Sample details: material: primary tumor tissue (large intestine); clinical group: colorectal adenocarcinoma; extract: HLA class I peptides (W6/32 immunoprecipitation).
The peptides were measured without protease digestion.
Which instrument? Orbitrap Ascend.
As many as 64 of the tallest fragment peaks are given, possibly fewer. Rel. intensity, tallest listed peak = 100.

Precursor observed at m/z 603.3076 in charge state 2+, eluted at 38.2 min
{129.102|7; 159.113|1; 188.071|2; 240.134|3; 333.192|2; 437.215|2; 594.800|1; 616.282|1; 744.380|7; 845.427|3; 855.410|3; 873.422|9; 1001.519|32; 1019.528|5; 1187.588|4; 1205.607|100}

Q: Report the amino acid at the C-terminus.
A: That is tryptophan (W).

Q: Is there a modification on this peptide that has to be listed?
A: The answer is no.

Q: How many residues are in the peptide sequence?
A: Residue count: 9.

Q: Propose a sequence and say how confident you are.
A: REWSGKEKW, confident, 99%

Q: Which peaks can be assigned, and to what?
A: prec at 1205.607; b8 at 1001.519; b7 at 873.422; b6 at 744.380; a7 at 845.427; b7-H2O at 855.410; y2 at 333.192; b7++ at 437.215; b5 at 616.282; prec-NH3++ at 594.800

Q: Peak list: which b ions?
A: b5, b6, b7 and b8.